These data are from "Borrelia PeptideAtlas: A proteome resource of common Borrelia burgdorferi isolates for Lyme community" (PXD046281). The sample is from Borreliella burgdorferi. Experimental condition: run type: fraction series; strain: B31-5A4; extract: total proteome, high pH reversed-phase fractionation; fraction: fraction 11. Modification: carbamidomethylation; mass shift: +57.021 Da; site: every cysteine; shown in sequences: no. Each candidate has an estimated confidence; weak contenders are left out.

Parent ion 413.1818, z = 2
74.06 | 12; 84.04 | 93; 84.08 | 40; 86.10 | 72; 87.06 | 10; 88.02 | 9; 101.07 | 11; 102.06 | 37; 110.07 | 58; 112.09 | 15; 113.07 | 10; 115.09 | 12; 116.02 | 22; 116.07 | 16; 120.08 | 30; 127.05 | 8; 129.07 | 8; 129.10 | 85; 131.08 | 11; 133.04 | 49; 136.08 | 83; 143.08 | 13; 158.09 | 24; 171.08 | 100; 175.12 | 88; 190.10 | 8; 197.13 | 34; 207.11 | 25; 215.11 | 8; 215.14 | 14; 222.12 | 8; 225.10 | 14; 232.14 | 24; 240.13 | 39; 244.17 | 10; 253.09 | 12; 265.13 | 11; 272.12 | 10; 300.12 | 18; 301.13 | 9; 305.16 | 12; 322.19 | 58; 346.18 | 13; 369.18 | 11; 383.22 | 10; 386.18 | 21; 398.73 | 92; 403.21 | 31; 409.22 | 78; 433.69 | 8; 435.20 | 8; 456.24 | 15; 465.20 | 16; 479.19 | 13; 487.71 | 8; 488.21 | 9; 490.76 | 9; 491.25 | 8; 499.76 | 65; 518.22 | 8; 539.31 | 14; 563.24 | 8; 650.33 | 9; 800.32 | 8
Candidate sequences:
  (+42.01)-GAGEM(+15.99)FR: near certain
Calculated monoisotopic mass: 824.3487 Da
Precursor mass error: +0.4 ppm
Matched intensity: 28%
Neutral mass: 824.349 Da
Order not fixed by the main ion series: G1-A2, G3-M5
Fragment matches:
m/z 84.04: imm(E-H2O)
m/z 102.06: imm(E)
m/z 112.09: imm(R-NH3)
m/z 120.08: imm(F)
m/z 143.08: a2
m/z 158.09: y1-NH3
m/z 171.08: b2
m/z 175.12: y1
m/z 305.16: y2-NH3
m/z 322.19: y2